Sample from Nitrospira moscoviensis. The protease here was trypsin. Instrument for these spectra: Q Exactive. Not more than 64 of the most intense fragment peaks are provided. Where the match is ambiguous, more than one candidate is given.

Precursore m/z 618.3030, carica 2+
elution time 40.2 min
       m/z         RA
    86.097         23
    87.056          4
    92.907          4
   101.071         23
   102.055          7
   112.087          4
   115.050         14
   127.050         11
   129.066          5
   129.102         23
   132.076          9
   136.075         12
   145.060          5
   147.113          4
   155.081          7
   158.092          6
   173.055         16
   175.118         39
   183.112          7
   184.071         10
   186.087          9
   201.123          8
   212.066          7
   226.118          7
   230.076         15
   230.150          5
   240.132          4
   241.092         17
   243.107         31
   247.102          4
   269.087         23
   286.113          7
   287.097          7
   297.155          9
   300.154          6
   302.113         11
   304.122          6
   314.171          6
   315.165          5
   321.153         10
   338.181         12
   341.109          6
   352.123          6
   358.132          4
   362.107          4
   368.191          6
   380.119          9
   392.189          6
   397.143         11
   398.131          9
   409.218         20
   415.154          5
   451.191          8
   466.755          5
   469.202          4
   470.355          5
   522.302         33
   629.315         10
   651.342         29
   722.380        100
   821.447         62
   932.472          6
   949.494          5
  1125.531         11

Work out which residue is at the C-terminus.
R, arginine.

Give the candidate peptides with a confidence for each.
GDGGQVAELAYR (prob. 0.99)

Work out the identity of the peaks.
722.380: y6, 821.447: y7, 175.118: y1, 522.302: y4, 243.107: int GGQ, 651.342: y5, 86.097: Imm-L/I, 101.071: Imm-Q, 269.087: b4-H2O, 409.218: y3, 173.055: b2, 230.076: b3, 115.050: int GG, 136.075: Imm-Y, 338.181: y2, 397.143: b5-H2O, 321.153: y2-NH3, 186.087: int GQ, 398.131: b5-NH3, 287.097: b4, 102.055: Imm-E, 212.066: b3-H2O, 314.171: int AEL, 932.472: y8-NH3, 300.154: int VAE, 158.092: y1-NH3, 392.189: y3-NH3, 415.154: b5, 145.060: a2, 358.132: int DGGQ, 87.056: int GG-CO, 112.087: Imm-R-NH3

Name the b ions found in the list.
b2, b3, b4 and b5.

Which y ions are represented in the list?
y1, y2, y3, y4, y5, y6 and y7.